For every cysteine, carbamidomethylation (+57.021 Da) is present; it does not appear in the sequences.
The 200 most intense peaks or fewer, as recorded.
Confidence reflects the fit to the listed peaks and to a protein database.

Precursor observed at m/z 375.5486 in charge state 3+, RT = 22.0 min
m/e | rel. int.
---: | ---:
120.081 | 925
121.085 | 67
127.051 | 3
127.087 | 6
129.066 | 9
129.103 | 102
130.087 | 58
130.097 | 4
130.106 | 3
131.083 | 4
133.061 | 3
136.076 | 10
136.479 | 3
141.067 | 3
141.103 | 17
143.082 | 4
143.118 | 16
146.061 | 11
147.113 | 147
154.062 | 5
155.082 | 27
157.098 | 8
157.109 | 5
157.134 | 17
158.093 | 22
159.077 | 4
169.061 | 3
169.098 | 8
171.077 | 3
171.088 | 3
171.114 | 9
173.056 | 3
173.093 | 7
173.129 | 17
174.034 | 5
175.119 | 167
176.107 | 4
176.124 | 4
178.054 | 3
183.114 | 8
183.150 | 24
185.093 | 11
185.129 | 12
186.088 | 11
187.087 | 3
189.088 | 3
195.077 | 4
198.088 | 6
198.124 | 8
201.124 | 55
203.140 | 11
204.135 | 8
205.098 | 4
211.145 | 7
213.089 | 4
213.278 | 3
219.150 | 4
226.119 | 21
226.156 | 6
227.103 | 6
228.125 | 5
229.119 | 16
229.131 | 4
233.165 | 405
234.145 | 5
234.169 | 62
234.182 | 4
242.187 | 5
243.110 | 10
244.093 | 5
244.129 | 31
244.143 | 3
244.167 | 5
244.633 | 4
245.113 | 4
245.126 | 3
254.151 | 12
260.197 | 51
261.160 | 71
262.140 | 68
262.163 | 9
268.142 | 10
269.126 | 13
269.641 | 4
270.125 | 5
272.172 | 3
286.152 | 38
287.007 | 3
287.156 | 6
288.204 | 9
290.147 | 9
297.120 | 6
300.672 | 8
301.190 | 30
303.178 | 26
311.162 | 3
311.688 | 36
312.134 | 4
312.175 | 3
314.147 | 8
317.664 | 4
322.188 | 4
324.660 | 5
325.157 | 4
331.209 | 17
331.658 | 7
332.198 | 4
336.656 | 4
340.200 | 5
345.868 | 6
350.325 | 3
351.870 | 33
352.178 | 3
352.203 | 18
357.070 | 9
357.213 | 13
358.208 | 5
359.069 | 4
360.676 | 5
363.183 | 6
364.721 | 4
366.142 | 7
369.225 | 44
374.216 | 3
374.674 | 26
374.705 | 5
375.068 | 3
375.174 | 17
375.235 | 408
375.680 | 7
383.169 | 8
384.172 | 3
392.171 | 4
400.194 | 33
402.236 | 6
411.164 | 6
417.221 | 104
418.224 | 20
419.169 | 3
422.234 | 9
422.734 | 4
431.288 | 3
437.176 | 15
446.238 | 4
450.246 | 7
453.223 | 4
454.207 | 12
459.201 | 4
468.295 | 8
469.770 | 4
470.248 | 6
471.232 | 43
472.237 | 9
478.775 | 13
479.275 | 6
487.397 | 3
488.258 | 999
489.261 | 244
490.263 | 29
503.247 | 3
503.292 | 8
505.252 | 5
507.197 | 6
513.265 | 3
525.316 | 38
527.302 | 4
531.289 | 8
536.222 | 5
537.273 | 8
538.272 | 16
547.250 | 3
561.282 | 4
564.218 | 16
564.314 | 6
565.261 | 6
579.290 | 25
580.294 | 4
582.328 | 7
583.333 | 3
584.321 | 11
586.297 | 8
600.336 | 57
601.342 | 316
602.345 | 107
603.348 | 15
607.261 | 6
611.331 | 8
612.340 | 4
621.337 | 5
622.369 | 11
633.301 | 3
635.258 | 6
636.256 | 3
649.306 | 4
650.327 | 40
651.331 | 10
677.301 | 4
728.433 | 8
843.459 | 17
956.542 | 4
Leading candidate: APLDKPTTPGK (90%)
Modified residues: none
Elemental formula: C50H85N13O16
Theoretical neutral mass: 1123.6237 Da
Explained intensity: 10%
Cleavages seen: 9 of 10
Protein's organism: Chlamydomonas reinhardtii
Order not fixed by the main ion series: P6-T7
Explained peaks: 147.113 (y1+), 129.103 (y1-H2O+), 130.087 (y1-NH3+), 600.336 (y6+), 351.870 (y10+++), 301.190 (y3+), 352.203 (y10+++ iso1), 843.459 (y8+), 141.103 (a2+), 478.775 (y9++), 254.151 (b5-H2O++), 422.234 (y8++), 169.098 (b2+), 300.672 (y6++), 204.135 (y2+), 728.433 (y7+), 582.328 (y6-H2O+), 402.236 (y4+), 479.275 (y9++ iso1), 422.734 (y8++ iso1), 956.542 (y9+), 469.770 (y9-H2O++), 364.721 (y7++), 527.302 (y10++), 583.333 (y6-H2O+ iso1), 130.106 (y1-H2O+ iso1)

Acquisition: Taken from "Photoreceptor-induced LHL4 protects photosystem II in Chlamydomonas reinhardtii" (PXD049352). The sample was sourced from Chlamydomonas reinhardtii. The enzyme used for digestion was trypsin. The experiment used Orbitrap Exploris 480 as its mass spectrometer.